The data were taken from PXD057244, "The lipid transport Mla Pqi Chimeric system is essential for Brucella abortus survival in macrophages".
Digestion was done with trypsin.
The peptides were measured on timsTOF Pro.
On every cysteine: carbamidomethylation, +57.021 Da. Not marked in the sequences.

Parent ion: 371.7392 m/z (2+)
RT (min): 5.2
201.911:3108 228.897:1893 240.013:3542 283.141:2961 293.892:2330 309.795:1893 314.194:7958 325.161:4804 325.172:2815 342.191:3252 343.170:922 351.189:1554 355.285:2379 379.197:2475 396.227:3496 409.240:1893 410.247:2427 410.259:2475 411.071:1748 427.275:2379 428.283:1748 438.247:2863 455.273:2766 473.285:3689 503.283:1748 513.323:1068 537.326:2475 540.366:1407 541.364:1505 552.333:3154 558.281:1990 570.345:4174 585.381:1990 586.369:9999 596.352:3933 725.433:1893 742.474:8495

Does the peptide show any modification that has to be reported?
No modification to report.

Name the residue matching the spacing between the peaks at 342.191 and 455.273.
The difference is 113.082, which corresponds to leucine or isoleucine (L/I), residue mass 113.084.

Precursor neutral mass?
Result 741.464 Da; calc: (m/z − 1.00728) × 2.

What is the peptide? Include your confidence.
RGGAILR, good

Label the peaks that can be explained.
- 586.369: y6
- 342.191: b4
- 455.273: b5 +I
- 325.161: b4-NH3
- 438.247: b5-NH3
- 314.194: a4
- 427.275: a5

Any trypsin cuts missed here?
The peptide has 1, after R1.

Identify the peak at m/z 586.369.
You are looking at y6 at m/z 586.369, which corresponds to the last 6 residues (GGAILR), charge 1+.

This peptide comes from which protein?
Amino acid dehydrogenase, hypothetical (BruAb2_0596, Q578C5), residues 215 to 221.